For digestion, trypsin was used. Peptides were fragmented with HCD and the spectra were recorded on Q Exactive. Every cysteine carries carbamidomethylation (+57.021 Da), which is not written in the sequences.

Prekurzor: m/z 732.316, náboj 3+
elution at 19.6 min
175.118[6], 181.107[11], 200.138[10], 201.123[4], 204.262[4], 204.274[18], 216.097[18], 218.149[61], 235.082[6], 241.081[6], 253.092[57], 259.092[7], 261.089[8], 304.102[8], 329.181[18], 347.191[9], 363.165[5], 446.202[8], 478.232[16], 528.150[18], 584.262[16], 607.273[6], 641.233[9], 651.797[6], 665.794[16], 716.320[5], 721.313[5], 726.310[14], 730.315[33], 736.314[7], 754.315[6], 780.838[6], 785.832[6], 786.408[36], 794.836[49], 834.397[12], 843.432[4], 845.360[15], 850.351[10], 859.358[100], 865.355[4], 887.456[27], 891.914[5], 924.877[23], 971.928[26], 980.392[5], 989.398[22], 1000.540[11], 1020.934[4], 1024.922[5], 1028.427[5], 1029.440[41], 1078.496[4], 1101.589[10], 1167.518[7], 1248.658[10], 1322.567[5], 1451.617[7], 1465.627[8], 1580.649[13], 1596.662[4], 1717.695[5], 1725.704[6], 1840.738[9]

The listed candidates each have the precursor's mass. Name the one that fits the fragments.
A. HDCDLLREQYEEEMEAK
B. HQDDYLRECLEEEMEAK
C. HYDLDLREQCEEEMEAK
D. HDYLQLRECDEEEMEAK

(A)
Matching the b and y ions to the spectrum gives 26 for A, 15 for B, 15 for C and 18 for D.

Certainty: 99%
Peaks accounted for:
  200.138 y2-H2O
  201.123 y2-NH3
  218.149 y2
  235.082 b2-H2O
  241.081 internal EE-H2O
  253.092 b2
  259.092 internal EE
  261.089 internal EM
  329.181 y3-H2O
  347.191 y3
  478.232 y4
  528.150 b4
  584.262 b9 2+
  607.273 y5
  641.233 b5
  665.794 b10 2+
  721.313 y11 2+
  726.310 p-H2O 3+
  730.315 b11 2+
  736.314 y6
  754.315 b6
  785.832 b12-H2O 2+
  794.836 b12 2+
  834.397 y13 2+
  850.351 b13-H2O 2+
  859.358 b13 2+
  865.355 y7
  891.914 y14 2+
  924.877 b14 2+
  971.928 y15 2+
  980.392 b15-H2O 2+
  989.398 b15 2+
  1020.934 y16-NH3 2+
  1024.922 b16 2+
  1028.427 y8
  1029.440 y16 2+
  1167.518 b9
  1717.695 b13
Likely also present: SQFTITPGSEQIR (2+, m/z 732.38): y1 175.118, b2 216.097, b3 363.165, y7 786.408, y8 887.456, y9 1000.540, y10 1101.589, y11 1248.658